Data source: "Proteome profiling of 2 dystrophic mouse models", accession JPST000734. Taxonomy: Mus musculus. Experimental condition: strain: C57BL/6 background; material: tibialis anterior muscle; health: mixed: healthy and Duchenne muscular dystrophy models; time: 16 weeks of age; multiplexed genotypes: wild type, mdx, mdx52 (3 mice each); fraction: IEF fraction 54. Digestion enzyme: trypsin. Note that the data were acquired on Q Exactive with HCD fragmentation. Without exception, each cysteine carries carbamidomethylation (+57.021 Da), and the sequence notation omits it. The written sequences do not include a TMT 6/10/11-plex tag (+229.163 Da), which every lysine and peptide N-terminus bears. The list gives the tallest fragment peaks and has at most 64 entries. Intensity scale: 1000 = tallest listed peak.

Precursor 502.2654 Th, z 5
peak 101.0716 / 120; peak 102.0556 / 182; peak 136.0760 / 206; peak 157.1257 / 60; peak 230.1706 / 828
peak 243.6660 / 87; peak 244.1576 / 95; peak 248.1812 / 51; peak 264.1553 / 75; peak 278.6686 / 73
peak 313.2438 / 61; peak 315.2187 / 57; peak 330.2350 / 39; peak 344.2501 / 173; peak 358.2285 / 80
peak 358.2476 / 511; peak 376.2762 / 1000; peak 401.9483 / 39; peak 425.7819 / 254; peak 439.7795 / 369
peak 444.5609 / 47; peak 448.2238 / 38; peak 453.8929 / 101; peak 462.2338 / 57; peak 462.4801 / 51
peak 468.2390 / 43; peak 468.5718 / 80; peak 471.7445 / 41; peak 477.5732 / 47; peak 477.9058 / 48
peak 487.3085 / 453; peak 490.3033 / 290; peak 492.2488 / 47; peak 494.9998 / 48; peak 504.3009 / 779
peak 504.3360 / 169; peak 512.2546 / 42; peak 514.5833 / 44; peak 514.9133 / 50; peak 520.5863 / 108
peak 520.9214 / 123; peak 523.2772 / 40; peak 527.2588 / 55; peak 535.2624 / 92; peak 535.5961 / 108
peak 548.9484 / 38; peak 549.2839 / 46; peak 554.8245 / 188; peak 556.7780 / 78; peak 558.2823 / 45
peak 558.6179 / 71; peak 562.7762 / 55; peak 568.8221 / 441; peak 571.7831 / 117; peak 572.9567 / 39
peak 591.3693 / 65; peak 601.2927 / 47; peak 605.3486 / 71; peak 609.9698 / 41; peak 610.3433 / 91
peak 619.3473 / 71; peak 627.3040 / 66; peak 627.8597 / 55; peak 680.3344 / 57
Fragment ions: 376.2762: y1; 504.3360: y2; 591.3693: y3; 471.7445: y6^2+; 571.7831: y8^2+; 358.2285: b1; 358.2476: b2^2+; 439.7795: b3^2+; 504.3009: b4^2+; 568.8221: b5^2+; 619.3473: b6^2+; 487.3085: y2-NH3; 244.1576: y2-NH3^2+; 527.2588: y7-H2O^2+; 562.7762: y8-H2O^2+; 627.3040: y9-NH3^2+; 610.3433: b6-H2O^2+; 330.2350: a1; 101.0716: Q immonium; 102.0556: E immonium; 136.0760: Y immonium; 230.1706: cleaved tag
Candidates, best first:
- QKYEETQAELEASQK with a calcium ion in place of two protons (+37.947 Da) (unlocalised), probable
Protein match: Myosin-4 (Myh4, Q5SX39)
Taxon: Mus musculus